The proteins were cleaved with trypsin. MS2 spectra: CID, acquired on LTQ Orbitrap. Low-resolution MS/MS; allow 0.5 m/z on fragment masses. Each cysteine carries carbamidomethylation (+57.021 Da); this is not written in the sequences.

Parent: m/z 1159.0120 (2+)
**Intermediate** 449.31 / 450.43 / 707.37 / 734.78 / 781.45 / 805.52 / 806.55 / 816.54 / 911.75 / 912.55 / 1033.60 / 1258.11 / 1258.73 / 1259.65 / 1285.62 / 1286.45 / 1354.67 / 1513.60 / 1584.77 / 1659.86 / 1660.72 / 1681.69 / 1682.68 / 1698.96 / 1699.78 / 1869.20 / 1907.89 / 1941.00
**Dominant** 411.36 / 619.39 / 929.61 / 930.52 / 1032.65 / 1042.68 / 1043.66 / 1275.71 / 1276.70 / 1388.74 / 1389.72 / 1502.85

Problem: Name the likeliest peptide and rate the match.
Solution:
* CHLSCSALLQDNIADAVACAK | very high, 99%

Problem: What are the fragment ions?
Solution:
1388.74: y13
1042.68: b9
1275.71: y12
1032.65: y10
929.61: b8
1043.66: b9+i
619.39: y6
930.52: b8+i
411.36: b3
1660.72: y16+i
1285.62: b11
1033.60: y10+i
1659.86: y16
449.31: y4
1258.73: y12-NH3
805.52: y8
1259.65: y12-NH3+i
816.54: b7
1698.96: b15
1286.45: b11+i

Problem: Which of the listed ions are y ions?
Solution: y4, y6, y8, y10, y12, y13 and y16.

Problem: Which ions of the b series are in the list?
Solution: b3, b7, b8, b9, b11 and b15.

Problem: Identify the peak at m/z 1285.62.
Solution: m/z 1285.62, ion b11, the first 11 residues (CHLSCSALLQD), charge 1+.

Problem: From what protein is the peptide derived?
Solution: Lysozyme C (LYZ, P61626), residues 95 to 115.